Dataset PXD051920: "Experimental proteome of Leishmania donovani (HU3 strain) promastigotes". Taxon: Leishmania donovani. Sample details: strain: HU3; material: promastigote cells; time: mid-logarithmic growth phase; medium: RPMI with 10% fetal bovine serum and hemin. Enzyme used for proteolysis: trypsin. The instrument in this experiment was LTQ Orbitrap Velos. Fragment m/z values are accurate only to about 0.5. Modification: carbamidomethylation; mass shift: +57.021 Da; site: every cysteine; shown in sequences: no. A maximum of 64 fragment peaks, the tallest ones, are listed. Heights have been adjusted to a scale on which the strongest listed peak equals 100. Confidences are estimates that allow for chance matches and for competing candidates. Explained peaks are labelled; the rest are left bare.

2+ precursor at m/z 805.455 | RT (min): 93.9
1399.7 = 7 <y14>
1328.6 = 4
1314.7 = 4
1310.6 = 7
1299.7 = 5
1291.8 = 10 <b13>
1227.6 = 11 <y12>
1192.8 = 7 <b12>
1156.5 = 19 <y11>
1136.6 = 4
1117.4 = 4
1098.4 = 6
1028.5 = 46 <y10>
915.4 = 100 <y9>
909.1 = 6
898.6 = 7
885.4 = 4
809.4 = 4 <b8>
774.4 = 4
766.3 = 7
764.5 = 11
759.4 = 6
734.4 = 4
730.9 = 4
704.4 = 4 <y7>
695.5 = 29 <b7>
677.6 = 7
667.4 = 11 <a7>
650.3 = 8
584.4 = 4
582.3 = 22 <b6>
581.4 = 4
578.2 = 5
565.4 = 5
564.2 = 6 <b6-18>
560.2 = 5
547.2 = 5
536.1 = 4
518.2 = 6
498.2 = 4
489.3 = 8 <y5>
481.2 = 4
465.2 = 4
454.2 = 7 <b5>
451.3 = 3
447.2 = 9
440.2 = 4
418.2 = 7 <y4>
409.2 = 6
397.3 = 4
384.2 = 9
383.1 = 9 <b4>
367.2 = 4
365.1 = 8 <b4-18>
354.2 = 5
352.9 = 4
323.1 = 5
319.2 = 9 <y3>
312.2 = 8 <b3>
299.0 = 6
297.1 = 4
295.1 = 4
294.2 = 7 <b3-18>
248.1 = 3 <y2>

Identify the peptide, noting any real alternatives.
PLTAAQLNPNTAVATK
Certainty: 99%

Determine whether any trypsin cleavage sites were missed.
None were missed.

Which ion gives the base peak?
The ion at m/z 915.4 is y9, corresponding to the last 9 residues (NPNTAVATK), charge 1+.

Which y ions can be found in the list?
y2, y3, y4, y5, y7, y9, y10, y11, y12 and y14.

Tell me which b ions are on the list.
b3, b4, b5, b6, b7, b8, b12 and b13.